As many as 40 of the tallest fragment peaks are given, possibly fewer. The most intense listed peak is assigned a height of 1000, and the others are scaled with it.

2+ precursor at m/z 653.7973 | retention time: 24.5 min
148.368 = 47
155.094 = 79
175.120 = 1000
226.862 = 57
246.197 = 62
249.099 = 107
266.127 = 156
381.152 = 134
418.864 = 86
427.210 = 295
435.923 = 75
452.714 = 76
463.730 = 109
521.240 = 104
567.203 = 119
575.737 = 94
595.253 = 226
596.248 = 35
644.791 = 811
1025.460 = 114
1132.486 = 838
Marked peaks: 175.120: y1; 1132.486: b9; 644.791: prec-18^2; 427.210: y3; 595.253: b5; 266.127: b2; 381.152: b3; 463.730: y7^2; 249.099: b2-17; 521.240: y8^2
Sequence: HQDVDREHDR, probability 98%
Modified residues: none
Monoisotopic mass: 1305.5810 Da
Precursor mass error: -0.7 ppm
Cleavages seen: 5 of 9
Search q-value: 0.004
Neutral mass: 1305.580 Da
Residues the ladder does not order: H1-Q2, V4-D5, R6-E7, H8-D9

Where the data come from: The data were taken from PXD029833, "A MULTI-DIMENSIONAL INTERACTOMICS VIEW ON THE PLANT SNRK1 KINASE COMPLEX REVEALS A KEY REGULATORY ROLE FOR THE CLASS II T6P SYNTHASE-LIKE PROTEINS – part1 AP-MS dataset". Sampled organism(s): Arabidopsis thaliana. Protein cleavage by trypsin.